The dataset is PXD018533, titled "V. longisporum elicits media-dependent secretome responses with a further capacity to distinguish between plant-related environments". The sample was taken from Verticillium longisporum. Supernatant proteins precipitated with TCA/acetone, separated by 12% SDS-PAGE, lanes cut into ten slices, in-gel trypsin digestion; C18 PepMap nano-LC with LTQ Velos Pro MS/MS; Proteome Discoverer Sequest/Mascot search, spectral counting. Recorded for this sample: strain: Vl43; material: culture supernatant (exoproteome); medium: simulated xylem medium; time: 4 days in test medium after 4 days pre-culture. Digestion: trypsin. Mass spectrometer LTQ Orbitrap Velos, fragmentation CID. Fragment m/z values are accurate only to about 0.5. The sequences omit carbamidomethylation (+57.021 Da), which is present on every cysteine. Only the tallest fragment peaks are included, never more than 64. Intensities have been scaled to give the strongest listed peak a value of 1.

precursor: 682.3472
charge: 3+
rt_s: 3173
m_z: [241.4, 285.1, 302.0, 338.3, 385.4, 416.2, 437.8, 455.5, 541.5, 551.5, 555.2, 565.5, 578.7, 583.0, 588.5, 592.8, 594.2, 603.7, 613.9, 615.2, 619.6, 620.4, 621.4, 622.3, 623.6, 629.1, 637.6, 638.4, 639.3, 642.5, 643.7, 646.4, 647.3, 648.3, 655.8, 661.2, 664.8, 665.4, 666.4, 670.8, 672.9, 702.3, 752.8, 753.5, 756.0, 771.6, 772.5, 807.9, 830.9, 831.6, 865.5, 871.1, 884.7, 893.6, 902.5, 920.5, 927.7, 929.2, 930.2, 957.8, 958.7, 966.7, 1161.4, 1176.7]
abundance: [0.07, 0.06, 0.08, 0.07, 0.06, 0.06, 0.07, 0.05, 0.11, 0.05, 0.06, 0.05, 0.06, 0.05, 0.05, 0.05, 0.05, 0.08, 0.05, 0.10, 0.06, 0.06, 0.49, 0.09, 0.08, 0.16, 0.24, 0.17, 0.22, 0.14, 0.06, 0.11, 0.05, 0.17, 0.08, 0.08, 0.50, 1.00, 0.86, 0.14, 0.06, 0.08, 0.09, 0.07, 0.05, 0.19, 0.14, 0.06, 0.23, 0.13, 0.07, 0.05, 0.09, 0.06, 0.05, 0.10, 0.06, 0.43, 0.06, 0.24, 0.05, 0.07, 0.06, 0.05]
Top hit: LFLDHFESEGVETRPVGL - firm
PTMs: none
Monoisotopic mass: 2044.0266 Da
Mass error: -3.3 ppm
Intensity explained: 22%
Bond coverage: 9 of 17
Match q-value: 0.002
Observed mass: 2044.020 Da
Order taken from the database: F2-E7, S8-E9, P15-V16, G17-L18
Ion assignments: 385.4: y4, 541.5: y5, 588.5: b10^2+, 629.1: b11-H2O^2+, 642.5: y6, 643.7: y6 iso1, 752.8: b13^2+, 771.6: y7, 830.9: b14^2+, 902.5: b7, 927.7: y9, 929.2: b16^2+, 957.8: b17^2+ or y17-H2O^2+, 966.7: y17^2+